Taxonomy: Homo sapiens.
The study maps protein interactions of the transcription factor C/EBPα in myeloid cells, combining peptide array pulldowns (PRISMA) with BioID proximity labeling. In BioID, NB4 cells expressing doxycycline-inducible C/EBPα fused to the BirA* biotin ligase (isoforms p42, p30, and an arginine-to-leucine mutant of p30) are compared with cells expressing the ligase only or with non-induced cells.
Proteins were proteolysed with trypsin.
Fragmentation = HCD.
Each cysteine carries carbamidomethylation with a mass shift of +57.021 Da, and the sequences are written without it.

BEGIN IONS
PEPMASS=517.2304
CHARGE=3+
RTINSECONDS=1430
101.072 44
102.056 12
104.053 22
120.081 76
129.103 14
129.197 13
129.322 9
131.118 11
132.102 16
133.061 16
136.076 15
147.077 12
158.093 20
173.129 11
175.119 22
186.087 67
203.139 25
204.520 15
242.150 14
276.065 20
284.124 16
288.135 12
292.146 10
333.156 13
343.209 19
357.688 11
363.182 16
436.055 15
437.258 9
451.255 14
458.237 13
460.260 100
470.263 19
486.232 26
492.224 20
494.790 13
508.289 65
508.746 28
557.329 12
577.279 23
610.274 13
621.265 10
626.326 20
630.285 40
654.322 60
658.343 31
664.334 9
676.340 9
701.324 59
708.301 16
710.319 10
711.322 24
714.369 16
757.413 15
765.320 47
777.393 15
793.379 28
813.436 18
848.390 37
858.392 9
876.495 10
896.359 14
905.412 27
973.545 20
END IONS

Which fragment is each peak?
102.06 = a1+ | 104.05 = immonium M | 158.09 = y1-NH3+ | 175.12 = y1+ | 292.15 = b5++ | 363.18 = y3+ | 458.24 = a4+ | 486.23 = b4+ | 492.22 = y4+ | 621.27 = y5+ | 626.33 = a6+ | 654.32 = b6+ | 708.30 = y6+ | 765.32 = y7+ | 896.36 = y8+

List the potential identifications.
#1 EREAPAMGSEEGMR - confident, 99%

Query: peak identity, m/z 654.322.
m/z 654.322, ion b6+, the first 6 residues (EREAPA), charge 1+.

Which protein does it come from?
Mitotic deacetylase-associated SANT domain protein (MIDEAS, Q6PJG2), residues 422 to 435.